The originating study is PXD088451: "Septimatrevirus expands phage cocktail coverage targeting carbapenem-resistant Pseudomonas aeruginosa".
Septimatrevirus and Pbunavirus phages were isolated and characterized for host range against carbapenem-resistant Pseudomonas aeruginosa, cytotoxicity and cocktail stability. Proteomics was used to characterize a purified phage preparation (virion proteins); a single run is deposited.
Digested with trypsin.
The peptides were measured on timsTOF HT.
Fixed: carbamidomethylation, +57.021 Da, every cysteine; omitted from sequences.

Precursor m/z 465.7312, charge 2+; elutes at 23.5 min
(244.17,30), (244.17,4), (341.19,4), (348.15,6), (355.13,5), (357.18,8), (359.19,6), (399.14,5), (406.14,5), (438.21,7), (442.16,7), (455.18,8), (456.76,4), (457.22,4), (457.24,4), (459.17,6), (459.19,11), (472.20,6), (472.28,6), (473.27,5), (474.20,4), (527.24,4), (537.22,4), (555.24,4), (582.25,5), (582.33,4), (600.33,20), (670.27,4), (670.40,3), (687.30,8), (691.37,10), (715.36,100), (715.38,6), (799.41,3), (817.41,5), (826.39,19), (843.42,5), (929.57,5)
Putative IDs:
1) SQDQIDPK, 99%
Chemical formula: C38H63N11O16; Calculated monoisotopic mass: 929.4454 Da; Precursor error: +2.6 ppm; Bond coverage: 6 of 7; Protein match: Capsid and scaffold protein (A0A6M4B771); Residues: 250-257
Annotated peaks: 244.17 y2; 341.19 y3-H2O; 357.18 internal DQI; 359.19 y3; 442.16 b4-NH3; 457.22 precursor-NH3²⁺; 459.19 b4; 472.28 y4; 555.24 b5-NH3; 582.33 y5-H2O; 600.33 y5; 670.27 b6-NH3; 687.30 b6; 715.36 y6; 826.39 y7-NH3; 843.42 y7